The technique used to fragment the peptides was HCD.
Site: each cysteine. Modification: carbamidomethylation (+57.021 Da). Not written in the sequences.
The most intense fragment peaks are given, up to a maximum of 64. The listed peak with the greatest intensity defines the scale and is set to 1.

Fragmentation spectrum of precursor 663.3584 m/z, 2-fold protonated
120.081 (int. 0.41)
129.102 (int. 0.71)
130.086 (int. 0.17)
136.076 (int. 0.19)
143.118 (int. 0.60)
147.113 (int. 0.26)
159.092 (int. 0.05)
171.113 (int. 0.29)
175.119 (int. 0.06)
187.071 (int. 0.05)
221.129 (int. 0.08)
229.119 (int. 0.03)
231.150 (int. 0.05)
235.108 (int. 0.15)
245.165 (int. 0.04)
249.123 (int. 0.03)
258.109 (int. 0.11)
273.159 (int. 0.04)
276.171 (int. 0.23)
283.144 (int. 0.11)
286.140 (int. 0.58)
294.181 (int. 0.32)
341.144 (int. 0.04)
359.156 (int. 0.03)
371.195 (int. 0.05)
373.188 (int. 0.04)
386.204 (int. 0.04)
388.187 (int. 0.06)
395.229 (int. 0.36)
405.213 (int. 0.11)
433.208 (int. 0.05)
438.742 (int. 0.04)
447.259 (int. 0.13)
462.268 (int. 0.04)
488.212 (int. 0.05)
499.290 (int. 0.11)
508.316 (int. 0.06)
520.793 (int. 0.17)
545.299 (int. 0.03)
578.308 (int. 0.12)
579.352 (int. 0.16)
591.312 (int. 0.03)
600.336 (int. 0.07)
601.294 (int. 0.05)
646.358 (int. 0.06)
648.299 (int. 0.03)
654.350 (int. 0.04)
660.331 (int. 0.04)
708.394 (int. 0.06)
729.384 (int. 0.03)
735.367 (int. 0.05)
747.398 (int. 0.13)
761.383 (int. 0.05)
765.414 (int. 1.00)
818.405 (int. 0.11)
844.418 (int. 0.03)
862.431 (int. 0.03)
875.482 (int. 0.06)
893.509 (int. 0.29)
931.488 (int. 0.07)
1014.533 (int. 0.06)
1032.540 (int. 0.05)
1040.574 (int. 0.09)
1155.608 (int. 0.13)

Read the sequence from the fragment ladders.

The precursor at m/z 663.3584 with charge 2+ has a neutral mass of 1324.702 Da.

From a start of water plus a proton (19.018), the y ions read from the C-terminal end:
y1 147.113: +128.095 = K
y2 294.181: +147.068 = F
y3 395.229: +101.048 = T
y4 508.316: +113.087 = L/I
y5 579.352: +71.036 = A
y6 708.394: +129.042 = E
y7 765.414: +57.020 = G
y8 893.509: +128.095 = K
y9 1040.574: +147.065 = F
y10 1155.608: +115.034 = D
Gap between the last y ion and the whole peptide (MH+): 170.10 = a gap that may be A + V, or G + L/I (this step gives no order)

b ions: N-terminus first, starting mass one proton (1.007):
b2 171.113: +170.106 = a gap that may be A + V, or G + L/I (this step gives no order)
b3 286.140: +115.027 = D
b4 433.208: +147.068 = F
b 818.405: +385.197 = unidentified residues
b 931.488: +113.083 = L/I
b 1032.540: +101.052 = T
MH+ minus water minus the last b ion: 275.16 = a gap that may be F + K (this step gives no order)

Sequence with mass gaps: [gap 170.106]DFKGEALTFK. Mass does not tell L from I, so L stands for either.

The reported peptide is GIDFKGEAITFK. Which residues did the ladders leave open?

Gap 170.106 -> GI (170.106)
The whole peptide comes to 1324.703 Da, against 1324.702 measured.

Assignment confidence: near certain, 99%
Ions assigned: y1 147.113 | y2 294.181 | y3 395.229 | y4 508.316 | y5 579.352 | y6 708.394 | y7 765.414 | y8 893.509 | y8^2 447.259 | y9 1040.574 | y9^2 520.793 | y10 1155.608 | y10^2 578.308 | b2 171.113 | b3 286.140 | b4 433.208 | b8 818.405 | b9 931.488 | b10 1032.540 | y1-H2O 129.102 | y1-NH3 130.086 | y2-H2O 276.171 | y7-H2O 747.398 | y8-NH3^2 438.742 | b6-NH3 601.294 | b10-H2O 1014.533 | a2 143.118 | a4 405.213 | precursor-H2O^2 654.350 | internal-GE 187.071 | internal-TF-CO 221.129 | internal-ID 229.119 | internal-TF 249.123 | internal-GEA 258.109 | internal-GEAI 371.195 | internal-KGEA 386.204 | Imm-F 120.081